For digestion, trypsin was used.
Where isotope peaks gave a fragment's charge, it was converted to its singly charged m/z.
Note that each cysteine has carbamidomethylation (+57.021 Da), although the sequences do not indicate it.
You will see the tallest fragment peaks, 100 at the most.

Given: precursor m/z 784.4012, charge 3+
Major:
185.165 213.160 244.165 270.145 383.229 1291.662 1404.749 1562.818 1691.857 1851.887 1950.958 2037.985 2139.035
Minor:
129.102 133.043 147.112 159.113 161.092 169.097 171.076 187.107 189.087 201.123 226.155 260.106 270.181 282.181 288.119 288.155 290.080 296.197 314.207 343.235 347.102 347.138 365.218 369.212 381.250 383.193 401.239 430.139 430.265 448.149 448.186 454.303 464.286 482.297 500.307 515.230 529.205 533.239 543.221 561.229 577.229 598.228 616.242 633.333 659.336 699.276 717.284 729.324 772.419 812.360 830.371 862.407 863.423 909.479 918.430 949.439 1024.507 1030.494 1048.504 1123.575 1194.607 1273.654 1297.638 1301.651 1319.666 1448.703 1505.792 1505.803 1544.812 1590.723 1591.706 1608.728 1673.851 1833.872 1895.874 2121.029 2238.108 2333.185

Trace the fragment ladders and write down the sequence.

Precursor m/z 784.4012, charge 3+, neutral mass 2350.182 Da.

We read the y series from the C-terminus, starting from water plus a proton (19.018):
y1 147.112: +128.094 = K
y2 244.165: +97.053 = P
y3 343.235: +99.070 = V
y4 430.265: +87.030 = S
y6 659.336: +229.071 = a mass that would fit D + N
y7 772.419: +113.083 = L/I
y8 909.479: +137.060 = H
y9 1024.507: +115.028 = D
y10 1123.575: +99.068 = V
y11 1194.607: +71.032 = A
y12 1291.662: +97.055 = P
y13 1404.749: +113.087 = L/I
y14 1505.792: +101.043 = T
y15 1562.818: +57.026 = G
y16 1691.857: +129.039 = E
y17 1851.887: +160.030 = C(+57.02)
y18 1950.958: +99.071 = V
y19 2037.985: +87.027 = S
y20 2139.035: +101.050 = T
y21 2238.108: +99.073 = V
Step from the final y ion to the whole peptide (MH+): 113.08 = L/I

b ladder from the N-terminus, baseline proton = 1.007:
b2 213.160: +212.153 = a mass that would fit L/I + V
b3 314.207: +101.047 = T
b4 401.239: +87.032 = S
b5 500.307: +99.068 = V

Combined: LVTSVCEGTLPAVDHL<229.071>SVPK. These steps give only the mass of each gap. Any L could be I.

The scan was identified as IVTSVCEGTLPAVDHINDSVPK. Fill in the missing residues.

229.071: ND, 229.070 by calculation
The peptide's calculated mass is 2350.184 Da.

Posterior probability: 99%
Assignments:
  129.10 y1-H2O
  133.04 immonium C(cam)
  147.11 y1
  159.11 int. SV-CO
  161.09 int. TS-CO
  169.10 int. PA
  171.08 int. TS-H2O
  185.17 a2
  187.11 int. SV
  189.09 int. TS
  201.12 int. VT
  213.16 b2
  226.16 y2-H2O
  244.17 y2
  260.11 int. VC
  270.15 int. VTS-H2O
  282.18 int. LPA
  288.12 int. EGT
  288.16 int. VTS
  290.08 int. CE
  296.20 b3-H2O
  314.21 b3
  343.24 y3
  347.10 int. CEG
  347.14 int. SVC
  369.21 int. GTLP
  381.25 int. LPAV
  383.19 int. PAVD
  383.23 b4-H2O
  401.24 b4
  430.27 y4
  448.15 int. CEGT
  448.19 int. TSVC
  482.30 b5-H2O
  500.31 b5
  633.33 int. PAVDHI
  659.34 y6
  772.42 y7
  909.48 y8
  1024.51 y9
  1123.58 y10
  1194.61 y11
  1273.65 y12-H2O
  1291.66 y12
  1404.75 y13
  1505.79 y14
  1544.81 y15-H2O
  1562.82 y15
  1673.85 y16-H2O
  1691.86 y16
  1833.87 y17-H2O
  1851.89 y17
  1950.96 y18
  2037.99 y19
  2121.03 y20-H2O
  2139.04 y20
  2238.11 y21